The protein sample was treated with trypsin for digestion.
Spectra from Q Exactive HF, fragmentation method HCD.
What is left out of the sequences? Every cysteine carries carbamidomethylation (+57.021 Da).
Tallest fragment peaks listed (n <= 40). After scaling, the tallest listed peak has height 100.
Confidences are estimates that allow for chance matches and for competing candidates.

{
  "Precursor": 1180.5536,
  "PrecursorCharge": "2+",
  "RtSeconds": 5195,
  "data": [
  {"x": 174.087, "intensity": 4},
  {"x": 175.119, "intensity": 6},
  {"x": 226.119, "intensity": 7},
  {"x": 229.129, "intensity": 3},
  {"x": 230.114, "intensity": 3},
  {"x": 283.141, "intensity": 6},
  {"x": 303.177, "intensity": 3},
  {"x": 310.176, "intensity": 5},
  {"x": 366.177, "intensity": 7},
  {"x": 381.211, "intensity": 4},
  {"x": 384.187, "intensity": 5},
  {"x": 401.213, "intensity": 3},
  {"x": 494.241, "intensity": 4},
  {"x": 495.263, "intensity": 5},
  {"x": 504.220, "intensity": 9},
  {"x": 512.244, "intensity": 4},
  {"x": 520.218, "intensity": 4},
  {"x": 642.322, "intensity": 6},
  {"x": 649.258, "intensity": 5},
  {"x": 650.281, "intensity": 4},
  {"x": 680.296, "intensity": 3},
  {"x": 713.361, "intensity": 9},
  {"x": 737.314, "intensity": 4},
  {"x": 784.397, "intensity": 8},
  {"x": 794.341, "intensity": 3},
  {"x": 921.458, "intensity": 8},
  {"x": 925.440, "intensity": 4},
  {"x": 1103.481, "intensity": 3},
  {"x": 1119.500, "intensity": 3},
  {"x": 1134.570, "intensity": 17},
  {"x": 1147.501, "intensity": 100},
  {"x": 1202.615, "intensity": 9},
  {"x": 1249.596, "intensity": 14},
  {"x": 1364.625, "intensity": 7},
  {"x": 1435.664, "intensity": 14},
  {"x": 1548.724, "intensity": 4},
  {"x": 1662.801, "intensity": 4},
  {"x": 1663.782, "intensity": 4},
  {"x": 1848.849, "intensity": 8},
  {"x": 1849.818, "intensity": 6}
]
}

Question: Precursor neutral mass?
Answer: Evaluating 2 × (m/z − 1.00728) gives 2359.093 Da.

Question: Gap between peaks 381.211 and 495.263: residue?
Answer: The step is 114.052; asparagine (N) has residue mass 114.043 and matches it.

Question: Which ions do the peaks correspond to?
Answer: 310.176 y2, 381.211 y3, 495.263 y4, 642.322 y5, 713.361 y6, 784.397 y7, 921.458 y8, 1134.570 y11, 1249.596 y12, 1364.625 y13, 1435.664 y14, 1548.724 y15, 1662.801 y16, 1848.849 y18, 283.141 b3, 384.187 b4, 512.244 b5, 925.440 b9, 366.177 b4-18, 494.241 b5-18, 680.296 b7-18, 794.341 b8-18, 226.119 int(PQ), 230.114 int(QT)

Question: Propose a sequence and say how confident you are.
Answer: GPQTQGENIADN[Deamidated]GGVHAAFNAYK
Conf.: 0.99

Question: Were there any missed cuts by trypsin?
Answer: No missed cleavages.